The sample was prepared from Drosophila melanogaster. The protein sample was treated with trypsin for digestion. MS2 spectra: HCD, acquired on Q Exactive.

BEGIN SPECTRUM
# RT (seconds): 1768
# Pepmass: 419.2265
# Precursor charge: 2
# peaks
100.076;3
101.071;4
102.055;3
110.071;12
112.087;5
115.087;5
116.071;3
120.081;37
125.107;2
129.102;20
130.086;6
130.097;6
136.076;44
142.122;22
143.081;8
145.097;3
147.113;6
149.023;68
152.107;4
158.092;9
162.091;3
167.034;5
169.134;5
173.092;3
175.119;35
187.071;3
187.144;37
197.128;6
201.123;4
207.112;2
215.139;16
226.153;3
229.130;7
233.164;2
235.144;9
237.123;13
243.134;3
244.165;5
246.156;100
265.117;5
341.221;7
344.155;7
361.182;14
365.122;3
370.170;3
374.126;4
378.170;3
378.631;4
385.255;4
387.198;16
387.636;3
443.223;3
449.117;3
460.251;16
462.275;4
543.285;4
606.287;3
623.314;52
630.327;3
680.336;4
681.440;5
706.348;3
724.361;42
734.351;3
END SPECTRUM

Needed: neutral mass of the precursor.
It is 836.438 Da, since (m/z − 1.00728) × 2 gives that value.

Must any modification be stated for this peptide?
None.

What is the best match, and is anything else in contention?
ITYVDAR
Match confidence: 0.99

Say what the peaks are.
[(246.156, "y2"), (623.314, "y5"), (136.076, "immonium Y"), (724.361, "y6"), (187.144, "a2"), (175.119, "y1"), (460.251, "y4"), (215.139, "b2"), (361.182, "y3"), (237.123, "internal-TY-CO"), (158.092, "y1-NH3"), (229.130, "y2-NH3"), (344.155, "y3-NH3"), (197.128, "b2-H2O"), (112.087, "immonium R-NH3"), (265.117, "internal-TY"), (606.287, "y5-NH3"), (706.348, "y6-H2O"), (443.223, "y4-NH3"), (187.071, "internal-DA")]

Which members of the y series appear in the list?
y1, y2, y3, y4, y5 and y6.

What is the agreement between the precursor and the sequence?
Calculation gives m/z 419.2269, hence an error of -0.9 ppm.

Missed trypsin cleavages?
It has none.